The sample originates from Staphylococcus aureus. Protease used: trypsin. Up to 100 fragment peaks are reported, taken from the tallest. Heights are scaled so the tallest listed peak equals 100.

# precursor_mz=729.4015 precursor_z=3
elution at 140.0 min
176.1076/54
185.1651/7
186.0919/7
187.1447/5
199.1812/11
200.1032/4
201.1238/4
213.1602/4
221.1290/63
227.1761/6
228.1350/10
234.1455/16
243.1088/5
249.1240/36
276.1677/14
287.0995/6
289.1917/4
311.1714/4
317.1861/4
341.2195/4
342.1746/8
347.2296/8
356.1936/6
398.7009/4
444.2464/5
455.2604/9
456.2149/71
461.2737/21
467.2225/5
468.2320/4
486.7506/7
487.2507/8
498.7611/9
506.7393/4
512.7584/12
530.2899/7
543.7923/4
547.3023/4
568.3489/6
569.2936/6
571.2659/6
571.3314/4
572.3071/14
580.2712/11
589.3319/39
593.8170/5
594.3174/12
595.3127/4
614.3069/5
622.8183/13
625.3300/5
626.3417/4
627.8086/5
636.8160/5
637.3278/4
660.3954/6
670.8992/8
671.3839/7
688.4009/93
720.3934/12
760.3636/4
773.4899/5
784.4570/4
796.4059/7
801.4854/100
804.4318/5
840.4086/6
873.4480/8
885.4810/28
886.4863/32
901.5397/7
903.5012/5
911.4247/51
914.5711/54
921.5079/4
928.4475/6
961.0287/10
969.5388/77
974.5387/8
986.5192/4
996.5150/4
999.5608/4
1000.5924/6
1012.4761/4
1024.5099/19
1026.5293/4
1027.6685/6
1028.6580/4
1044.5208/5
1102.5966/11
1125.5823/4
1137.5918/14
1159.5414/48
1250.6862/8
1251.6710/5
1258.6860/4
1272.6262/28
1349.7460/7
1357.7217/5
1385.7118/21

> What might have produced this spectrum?
FTPEREIGNDLLIVQNLSK
Confidence: 0.99
Could also be: none close

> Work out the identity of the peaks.
234.1455 y2 +SK, 347.2296 y3 +L, 461.2737 y4 +N, 589.3319 y5 +Q, 688.4009 y6 +V, 801.4854 y7 +I, 914.5711 y8 +L, 969.5388 y17(2+), 249.1240 b2 +FT, 760.3636 b6, 873.4480 b7 +I, 1044.5208 b9 +GN, 1159.5414 b10 +D, 580.2712 b10(2+), 1272.6262 b11 +L, 636.8160 b11(2+), 1385.7118 b12 +L, 444.2464 y4-NH3, 572.3071 y5-NH3, 784.4570 y7-NH3, 961.0287 y17-NH3(2+), 571.2659 b10-H2O(2+), 627.8086 b11-H2O(2+), 221.1290 a2, 1357.7217 a12, 185.1651 internal-IV-CO, 199.1812 internal-LL-CO, 201.1238 internal-LS, 213.1602 internal-IV, 227.1761 internal-LL, 228.1350 internal-VQ, 243.1088 internal-QN, 287.0995 internal-GND, 341.2195 internal-IVQ, 356.1936 internal-QNL, 455.2604 internal-IVQN, 625.3300 internal-PEREI